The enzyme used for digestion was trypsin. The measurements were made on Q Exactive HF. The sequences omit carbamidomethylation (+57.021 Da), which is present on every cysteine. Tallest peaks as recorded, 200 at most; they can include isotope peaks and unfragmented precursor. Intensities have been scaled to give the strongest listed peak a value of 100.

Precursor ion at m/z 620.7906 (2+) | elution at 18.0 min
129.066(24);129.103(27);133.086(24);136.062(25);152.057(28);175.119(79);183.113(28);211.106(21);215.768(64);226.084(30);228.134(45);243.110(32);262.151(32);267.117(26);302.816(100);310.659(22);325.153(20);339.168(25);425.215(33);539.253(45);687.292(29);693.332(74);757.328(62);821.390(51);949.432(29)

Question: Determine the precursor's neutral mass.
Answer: Mass (neutral) 1239.567 Da, computed as (m/z − 1.00728) × 2.

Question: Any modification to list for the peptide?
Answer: Yes. Modification list: oxidation on M6.

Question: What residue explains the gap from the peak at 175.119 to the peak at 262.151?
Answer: A difference of 87.032 is observed; it matches serine (S), residue mass 87.032.

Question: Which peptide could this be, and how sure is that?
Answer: INQQAM[Oxidation]NYSR [very high]

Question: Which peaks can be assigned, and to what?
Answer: y1 (175.119) | b2-NH3 (211.106) | b2 (228.134) | y2 (262.151) | b3-NH3 (339.168) | y3 (425.215) | y4 (539.253) | y6-CH4SO (693.332) | y6 (757.328) | y7-CH4SO (821.390)

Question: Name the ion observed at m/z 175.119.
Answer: m/z 175.119: y1, the last residue (R), charge 1+.